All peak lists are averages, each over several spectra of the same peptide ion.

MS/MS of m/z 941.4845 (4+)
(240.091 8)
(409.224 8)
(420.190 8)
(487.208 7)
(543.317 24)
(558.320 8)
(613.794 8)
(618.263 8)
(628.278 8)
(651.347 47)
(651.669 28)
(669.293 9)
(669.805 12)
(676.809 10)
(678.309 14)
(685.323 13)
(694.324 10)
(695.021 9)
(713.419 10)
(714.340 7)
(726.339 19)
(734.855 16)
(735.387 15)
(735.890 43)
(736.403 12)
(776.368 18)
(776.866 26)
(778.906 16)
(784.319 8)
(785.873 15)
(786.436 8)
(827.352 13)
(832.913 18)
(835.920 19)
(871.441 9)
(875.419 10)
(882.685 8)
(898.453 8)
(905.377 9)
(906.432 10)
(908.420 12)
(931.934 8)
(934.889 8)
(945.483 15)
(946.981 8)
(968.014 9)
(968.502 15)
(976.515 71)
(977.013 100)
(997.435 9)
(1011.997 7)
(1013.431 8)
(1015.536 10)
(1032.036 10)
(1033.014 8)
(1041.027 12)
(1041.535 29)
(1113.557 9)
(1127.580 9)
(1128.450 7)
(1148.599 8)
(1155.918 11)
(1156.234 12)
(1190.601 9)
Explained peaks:
409.22 y3+ +HPR
786.44 y6+ +YTL
1015.54 y9+ +AGT
735.39 y13++
778.91 y14++ +S
835.92 y15++ +N
871.44 y16++ +A
976.52 y18++ +PL
651.35 y18+++
1041.03 y19++ +E
678.31 b12++
734.86 b13++ +L
906.43 b16++ +TLE
968.01 y18-NH3++
1032.04 y19-H2O++
669.29 b12-H2O++
669.81 b12-NH3++
726.34 b13-NH3++
776.37 b14-H2O++
776.87 b14-NH3++
832.91 b15-H2O++
968.50 y18-NH3++ M+1
977.01 y18++ M+1
1041.54 y19++ M+1
Proposed sequence: VTVQN[Deamidated]LC[Carbamidomethyl]SHDVTLTLEPLANSPPLFAGTYTLHPR - medium, 65%; or VTVQ[Deamidated]NLC[Carbamidomethyl]SHDVTLTLEPLANSPPLFAGTYTLHPR - very low, 25%
Same sequence; the site is what is uncertain.

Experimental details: Organism: Zea mays. The experiment used CID for fragmentation.